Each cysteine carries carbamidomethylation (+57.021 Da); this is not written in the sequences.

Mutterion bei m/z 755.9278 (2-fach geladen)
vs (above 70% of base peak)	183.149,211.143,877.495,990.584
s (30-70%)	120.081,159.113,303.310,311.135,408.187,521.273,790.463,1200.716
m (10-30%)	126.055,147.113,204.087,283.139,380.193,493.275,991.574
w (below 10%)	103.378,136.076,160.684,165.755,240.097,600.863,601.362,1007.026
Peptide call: [Gln->pyro-Glu]-QAGAPLLSGTVTATIK, 90%
Modified residues: cyclisation to pyroglutamate on the N-terminus | Calculated mass: 1509.8403 Da | Error: +0.5 ppm | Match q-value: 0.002 | Neutral mass: 1509.841 Da
Annotation: {"y1": 147.113, "y8": 790.463, "y9": 877.495, "y10": 990.584, "y12": 1200.716, "y12(2+)": 600.863, "b3": 240.097, "b4": 311.135, "b5": 408.187, "b6": 521.273, "a4": 283.139, "a5": 380.193, "a6": 493.275, "PL-CO internal": 183.149, "PL internal": 211.143, "y12(2+) 13C": 601.362}

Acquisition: The sample was obtained from Stylophora pistillata. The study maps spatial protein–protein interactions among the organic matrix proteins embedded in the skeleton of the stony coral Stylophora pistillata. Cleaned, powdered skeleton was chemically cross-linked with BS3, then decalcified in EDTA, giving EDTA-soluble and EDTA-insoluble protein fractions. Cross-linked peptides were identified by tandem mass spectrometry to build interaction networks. Digestion was done with trypsin. The peptides were measured on Q Exactive HF.